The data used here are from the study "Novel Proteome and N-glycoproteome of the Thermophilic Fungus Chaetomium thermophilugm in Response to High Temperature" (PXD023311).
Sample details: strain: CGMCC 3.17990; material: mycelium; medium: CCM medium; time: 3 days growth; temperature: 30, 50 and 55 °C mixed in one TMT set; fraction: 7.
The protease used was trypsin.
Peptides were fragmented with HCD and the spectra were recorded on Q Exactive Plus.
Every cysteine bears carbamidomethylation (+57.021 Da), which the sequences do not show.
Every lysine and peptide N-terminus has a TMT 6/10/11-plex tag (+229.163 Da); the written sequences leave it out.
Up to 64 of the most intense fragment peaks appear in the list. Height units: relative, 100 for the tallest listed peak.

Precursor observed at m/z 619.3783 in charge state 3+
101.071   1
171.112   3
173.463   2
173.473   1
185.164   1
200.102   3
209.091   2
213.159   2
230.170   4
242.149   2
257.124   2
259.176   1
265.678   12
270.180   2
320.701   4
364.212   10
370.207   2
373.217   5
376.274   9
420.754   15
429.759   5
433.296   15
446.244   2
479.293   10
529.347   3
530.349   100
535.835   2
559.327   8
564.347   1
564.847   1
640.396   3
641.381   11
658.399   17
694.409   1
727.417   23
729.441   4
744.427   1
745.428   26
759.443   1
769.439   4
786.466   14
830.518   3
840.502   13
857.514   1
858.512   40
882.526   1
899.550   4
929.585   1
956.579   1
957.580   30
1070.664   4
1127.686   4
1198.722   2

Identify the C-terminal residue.
K = lysine.

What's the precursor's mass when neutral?
By the relation M = (m/z − 1.00728) × 3, M is 1855.113 Da.

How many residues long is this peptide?
14 residues.

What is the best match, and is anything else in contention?
1. ESIVSLVLGAQPGK, probability 0.99

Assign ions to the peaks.
376.27	y1
433.30	y2
530.35	y3
265.68	y3++
729.44	y5
786.47	y6
899.55	y7
446.24	b2
559.33	b3
658.40	b4
745.43	b5
858.51	b6
957.58	b7
1070.66	b8
1127.69	b9
1198.72	b10
640.40	y4-H2O
641.38	y4-NH3
769.44	y6-NH3
882.53	y7-NH3
727.42	b5-H2O
840.50	b6-H2O
830.52	a6
929.59	a7
171.11	int. LG
185.16	int. IV-CO
200.10	int. AQ
213.16	int. IV
242.15	int. LGA
257.12	int. GAQ
270.18	int. VLG
370.21	int. LGAQ
101.07	imm(Q)
230.17	intact tag

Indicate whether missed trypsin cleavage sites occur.
Missed sites: 0.

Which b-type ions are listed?
b2, b3, b4, b5, b6, b7, b8, b9 and b10.

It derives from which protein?
Pre-rRNA-processing protein PNO1 (PNO1, G0S3T2, Chaetomium thermophilum), residues 230 to 243.

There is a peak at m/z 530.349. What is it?
For m/z 530.349, the assignment is y3: the last 3 residues (PGK), charge 1+.